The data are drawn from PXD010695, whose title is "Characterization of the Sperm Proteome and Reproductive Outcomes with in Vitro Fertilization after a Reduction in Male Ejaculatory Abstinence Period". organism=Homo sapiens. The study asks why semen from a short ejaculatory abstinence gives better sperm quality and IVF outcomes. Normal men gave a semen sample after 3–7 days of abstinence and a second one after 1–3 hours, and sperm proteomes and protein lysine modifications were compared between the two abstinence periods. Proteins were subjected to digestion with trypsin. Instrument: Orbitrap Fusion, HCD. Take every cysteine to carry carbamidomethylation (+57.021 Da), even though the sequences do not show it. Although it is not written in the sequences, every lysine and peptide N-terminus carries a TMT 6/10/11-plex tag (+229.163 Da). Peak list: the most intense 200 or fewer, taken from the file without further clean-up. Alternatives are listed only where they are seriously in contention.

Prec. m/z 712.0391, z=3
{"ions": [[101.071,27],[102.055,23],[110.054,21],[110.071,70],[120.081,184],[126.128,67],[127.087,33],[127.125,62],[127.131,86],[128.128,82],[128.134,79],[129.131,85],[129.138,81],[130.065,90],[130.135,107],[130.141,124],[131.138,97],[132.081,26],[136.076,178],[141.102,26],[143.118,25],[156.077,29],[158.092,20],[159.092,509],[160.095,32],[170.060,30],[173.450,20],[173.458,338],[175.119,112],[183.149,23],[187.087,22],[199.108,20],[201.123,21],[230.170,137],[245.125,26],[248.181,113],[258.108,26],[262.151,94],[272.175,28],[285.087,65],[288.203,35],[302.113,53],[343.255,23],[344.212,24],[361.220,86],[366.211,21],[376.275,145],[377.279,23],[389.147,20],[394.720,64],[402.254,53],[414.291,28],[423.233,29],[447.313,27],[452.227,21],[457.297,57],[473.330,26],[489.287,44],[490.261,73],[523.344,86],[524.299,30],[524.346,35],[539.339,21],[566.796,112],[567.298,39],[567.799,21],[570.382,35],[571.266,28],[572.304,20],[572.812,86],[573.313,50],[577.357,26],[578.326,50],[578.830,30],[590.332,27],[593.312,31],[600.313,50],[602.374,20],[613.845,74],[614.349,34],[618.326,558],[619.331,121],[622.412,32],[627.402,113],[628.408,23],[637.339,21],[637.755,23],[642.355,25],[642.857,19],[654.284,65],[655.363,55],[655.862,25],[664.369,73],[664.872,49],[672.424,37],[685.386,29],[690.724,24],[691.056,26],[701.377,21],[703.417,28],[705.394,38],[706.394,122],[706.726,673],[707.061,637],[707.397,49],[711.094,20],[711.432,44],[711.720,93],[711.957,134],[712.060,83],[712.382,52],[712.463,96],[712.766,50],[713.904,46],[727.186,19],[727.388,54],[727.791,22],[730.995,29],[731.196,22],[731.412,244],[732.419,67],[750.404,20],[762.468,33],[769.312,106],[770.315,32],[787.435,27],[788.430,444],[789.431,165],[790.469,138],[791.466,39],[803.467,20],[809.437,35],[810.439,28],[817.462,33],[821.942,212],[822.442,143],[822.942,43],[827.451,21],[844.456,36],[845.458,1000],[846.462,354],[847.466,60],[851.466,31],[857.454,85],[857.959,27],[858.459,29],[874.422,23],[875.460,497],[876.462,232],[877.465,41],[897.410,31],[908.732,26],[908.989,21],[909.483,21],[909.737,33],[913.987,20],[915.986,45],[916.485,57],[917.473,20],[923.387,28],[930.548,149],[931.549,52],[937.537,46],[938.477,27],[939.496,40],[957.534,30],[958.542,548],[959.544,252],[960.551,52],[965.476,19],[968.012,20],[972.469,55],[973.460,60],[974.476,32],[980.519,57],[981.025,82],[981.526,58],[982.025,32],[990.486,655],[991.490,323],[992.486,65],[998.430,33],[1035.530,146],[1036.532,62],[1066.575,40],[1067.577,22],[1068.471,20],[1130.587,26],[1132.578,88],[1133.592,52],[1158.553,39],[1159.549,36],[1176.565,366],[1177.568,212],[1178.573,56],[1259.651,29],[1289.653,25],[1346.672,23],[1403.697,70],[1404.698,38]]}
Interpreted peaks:
immonium Q 101.071
immonium E 102.055
reporter 126.128
reporter 127.125
reporter 127.131
reporter 128.128
reporter 128.134
reporter 129.131
reporter 129.138
reporter 130.135
reporter 130.141
reporter 131.138
y1-NH3 158.092
immonium W 159.092
immonium W isotope 160.095
y1 175.119
intact tag 230.170
y2-NH3 245.125
QE internal 258.108
y2 262.151
WD internal 302.113
y3 361.220
y6²⁺ 366.211
WDS internal 389.147
y7²⁺ 394.720
b2 402.254
b3 489.287
y4 490.261
a4 590.332
b4-H2O 600.313
b4 618.326
b4 isotope 619.331
a5 703.417
b5 731.412
b5 isotope 732.419
b6 788.430
b6 isotope 789.431
a7 817.462
b7-H2O 827.451
b7 845.458
b7 isotope 846.462
b7 2nd isotope 847.466
y8-H2O 857.454
y8-H2O isotope 858.459
y8 875.460
y8 isotope 876.462
y8 2nd isotope 877.465
a8 930.548
a8 isotope 931.549
b8 958.542
b8 isotope 959.544
b8 2nd isotope 960.551
y9-H2O 972.469
y9-NH3 973.460
y9 990.486
y9 isotope 991.490
y9 2nd isotope 992.486
y10-H2O 1158.553
y10-H2O isotope 1159.549
y10 1176.565
y10 isotope 1177.568
y10 2nd isotope 1178.573
b10 1259.651
y11 1289.653
b11 1346.672
b12 1403.697
b12 isotope 1404.698
Suggested sequence: TASELGGLWDSGIQEVSR (almost certain, 98%)
Theoretical neutral mass: 2133.0905 Da; Bonds covered: 15 of 17